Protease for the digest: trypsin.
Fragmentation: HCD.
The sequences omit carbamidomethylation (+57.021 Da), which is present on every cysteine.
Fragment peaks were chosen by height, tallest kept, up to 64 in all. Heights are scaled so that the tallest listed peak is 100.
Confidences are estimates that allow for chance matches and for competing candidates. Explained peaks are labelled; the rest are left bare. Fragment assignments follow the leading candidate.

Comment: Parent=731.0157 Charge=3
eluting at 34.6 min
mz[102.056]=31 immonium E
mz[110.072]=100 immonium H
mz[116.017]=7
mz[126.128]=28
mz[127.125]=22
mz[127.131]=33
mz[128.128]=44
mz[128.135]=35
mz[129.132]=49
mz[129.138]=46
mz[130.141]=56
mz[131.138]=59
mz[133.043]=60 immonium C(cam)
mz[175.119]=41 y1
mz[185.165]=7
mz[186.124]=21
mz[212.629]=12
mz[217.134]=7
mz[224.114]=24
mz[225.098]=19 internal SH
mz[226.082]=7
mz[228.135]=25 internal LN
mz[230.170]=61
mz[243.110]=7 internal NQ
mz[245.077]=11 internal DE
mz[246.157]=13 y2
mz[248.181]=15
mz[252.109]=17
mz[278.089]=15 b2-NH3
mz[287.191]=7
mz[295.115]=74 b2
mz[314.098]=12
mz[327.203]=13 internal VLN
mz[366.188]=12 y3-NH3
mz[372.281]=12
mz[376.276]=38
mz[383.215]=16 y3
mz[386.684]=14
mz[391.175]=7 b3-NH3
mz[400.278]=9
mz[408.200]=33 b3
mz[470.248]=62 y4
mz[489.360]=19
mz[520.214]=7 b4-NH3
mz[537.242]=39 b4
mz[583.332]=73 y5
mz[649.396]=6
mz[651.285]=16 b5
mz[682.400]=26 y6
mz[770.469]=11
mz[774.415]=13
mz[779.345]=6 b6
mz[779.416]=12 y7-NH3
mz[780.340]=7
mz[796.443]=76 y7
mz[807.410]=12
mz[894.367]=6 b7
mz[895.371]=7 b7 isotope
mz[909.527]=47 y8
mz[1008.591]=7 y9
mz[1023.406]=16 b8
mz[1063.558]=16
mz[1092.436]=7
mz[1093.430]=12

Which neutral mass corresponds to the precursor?
2190.025 Da, where the mass equals 3 times (m/z − 1.00728).

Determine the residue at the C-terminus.
Arginine [R].

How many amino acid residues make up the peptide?
It has 18 residues.

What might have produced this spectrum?
(carb)-NHIENQDECVLNVISHAR
How sure: very strong

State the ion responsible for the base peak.
m/z 110.072 is identified as immonium H, representing the immonium ion of histidine.

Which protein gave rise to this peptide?
Large ribosomal subunit protein mL37 (MRPL37, Q9BZE1), residues 145 to 162.

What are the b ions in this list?
b2, b3, b4, b5, b6, b7 and b8.

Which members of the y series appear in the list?
y1, y2, y3, y4, y5, y6, y7, y8 and y9.